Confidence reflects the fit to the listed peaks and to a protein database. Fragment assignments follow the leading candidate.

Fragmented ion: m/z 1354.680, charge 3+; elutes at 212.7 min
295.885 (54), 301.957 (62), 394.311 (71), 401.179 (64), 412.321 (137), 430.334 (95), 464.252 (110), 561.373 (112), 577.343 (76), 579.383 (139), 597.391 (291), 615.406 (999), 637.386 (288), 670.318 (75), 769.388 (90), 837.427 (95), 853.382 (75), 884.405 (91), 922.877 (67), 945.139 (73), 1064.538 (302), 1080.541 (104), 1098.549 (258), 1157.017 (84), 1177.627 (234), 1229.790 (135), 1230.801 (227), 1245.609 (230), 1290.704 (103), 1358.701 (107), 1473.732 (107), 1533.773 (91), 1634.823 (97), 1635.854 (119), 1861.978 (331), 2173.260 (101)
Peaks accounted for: y4 = 464.252 | y5 = 577.343 | y7 = 837.427 | y9 = 1064.538 | y10 = 1177.627 | y11 = 1290.704 | y13 = 1533.773 | y14 = 1634.823 | y17 = 1861.978 | b3 = 401.179 | b6 = 670.318 | b7 = 769.388 | b8 = 884.405 | b10 = 1098.549 | b11 = 1245.609 | b12 = 1358.701 | b13 = 1473.732 | b10-18 = 1080.541
Match: ERDPATVDTLFLDNAEDGQIGGLTDQLINLEMLSMVK (confidence 0.90)
Mods: none | Cleavages seen: 17 of 36 | Protein match: Acidic leucine-rich nuclear phosphoprotein 32-related protein 1 (F33H2.3, O62220) | Position in protein: 14-50 | Protein's organism: Caenorhabditis elegans | Order not shown by the fragments: E1-D3, P4-T6, T9-L10, N14-I20, G21-L23, D25-Q26, N29-L30, E31-M32, S34-K37

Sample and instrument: Derived from Caenorhabditis elegans. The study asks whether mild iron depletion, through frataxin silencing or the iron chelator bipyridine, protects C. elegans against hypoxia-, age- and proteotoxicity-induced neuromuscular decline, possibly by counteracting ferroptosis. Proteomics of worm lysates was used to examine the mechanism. The peptides result from digestion with trypsin. The instrument in this experiment was Q Exactive.